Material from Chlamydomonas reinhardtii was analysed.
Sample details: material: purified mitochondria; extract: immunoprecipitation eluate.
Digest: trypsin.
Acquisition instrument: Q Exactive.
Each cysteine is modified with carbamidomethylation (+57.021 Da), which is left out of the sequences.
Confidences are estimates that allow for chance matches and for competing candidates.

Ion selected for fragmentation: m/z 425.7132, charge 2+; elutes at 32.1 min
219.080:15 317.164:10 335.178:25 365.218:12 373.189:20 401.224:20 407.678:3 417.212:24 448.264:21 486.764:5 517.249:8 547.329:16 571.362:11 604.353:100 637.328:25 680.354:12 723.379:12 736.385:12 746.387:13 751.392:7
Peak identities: 335.178 y3, 448.264 y4, 547.329 y5, 604.353 y6, 317.164 y3-H2O, 219.080 a2, 401.224 int MGVL
Peptide: DMGVLMGK, almost certain
Calculated monoisotopic mass: 849.4088 Da
Share of listed intensity explained: 56%
Bonds covered: 4 of 7
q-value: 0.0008
From protein: alanine--glyoxylate transaminase (CHLRE_03g182800v5, A0A2K3DXV2)
Order not shown by the fragments: D1-M2, M6-K8